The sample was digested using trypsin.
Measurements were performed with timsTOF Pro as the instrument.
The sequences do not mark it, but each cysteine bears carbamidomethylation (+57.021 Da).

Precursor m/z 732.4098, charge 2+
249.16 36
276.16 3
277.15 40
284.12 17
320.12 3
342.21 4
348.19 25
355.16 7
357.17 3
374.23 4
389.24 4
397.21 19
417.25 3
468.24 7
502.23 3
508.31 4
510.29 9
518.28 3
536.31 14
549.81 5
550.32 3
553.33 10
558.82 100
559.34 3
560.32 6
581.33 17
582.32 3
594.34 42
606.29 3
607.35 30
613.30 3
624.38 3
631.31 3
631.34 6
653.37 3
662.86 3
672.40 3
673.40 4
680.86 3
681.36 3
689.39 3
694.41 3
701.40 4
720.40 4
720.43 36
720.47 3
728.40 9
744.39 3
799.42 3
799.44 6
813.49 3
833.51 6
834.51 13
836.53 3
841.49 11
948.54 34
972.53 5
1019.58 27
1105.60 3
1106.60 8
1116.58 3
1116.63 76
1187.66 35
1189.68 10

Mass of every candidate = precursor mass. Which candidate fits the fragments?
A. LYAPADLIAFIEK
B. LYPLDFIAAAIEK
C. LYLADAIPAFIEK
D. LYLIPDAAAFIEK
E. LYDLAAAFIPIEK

A
Matched b and y ions by option: 17 for A, 5 for B, 7 for C, 7 for D and 5 for E.

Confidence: firm
Identified fragments: y10++ (558.82), y10 (1116.63), y11++ (594.34), b2 (277.15), y6 (720.43), a2 (249.16), y11 (1187.66), y8 (948.54), y5 (607.35), y9 (1019.58), b3 (348.19), internal-PADL (397.21), internal-PAD (284.12), internal-PADLIA (581.33), y4 (536.31), y9++ (510.29), internal-APAD (355.16), y7 (833.51), y10-H2O++ (549.81), y3 (389.24), y2 (276.16), b6 (631.31), b7 (744.39), b6-H2O (613.30)